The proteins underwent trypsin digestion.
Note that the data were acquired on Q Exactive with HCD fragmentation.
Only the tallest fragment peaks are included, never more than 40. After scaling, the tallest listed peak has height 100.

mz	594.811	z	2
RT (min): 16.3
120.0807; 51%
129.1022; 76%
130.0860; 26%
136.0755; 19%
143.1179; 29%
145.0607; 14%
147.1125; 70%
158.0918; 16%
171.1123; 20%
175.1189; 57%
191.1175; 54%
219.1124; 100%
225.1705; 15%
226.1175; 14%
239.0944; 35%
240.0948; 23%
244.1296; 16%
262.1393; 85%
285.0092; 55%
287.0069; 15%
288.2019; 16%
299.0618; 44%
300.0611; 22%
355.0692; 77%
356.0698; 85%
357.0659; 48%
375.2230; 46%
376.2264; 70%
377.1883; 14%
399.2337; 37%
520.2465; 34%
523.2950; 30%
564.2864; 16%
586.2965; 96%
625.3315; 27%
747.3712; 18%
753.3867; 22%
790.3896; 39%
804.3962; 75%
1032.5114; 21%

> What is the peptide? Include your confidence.
RLEPEQFNR - very high, 99%

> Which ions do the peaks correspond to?
120.0807 → Imm-F
158.0918 → y1-NH3
175.1189 → y1
399.2337 → b3
564.2864 → y4
586.2965 → prec-NH3²⁺
625.3315 → b5
753.3867 → b6
790.3896 → y6
1032.5114 → y8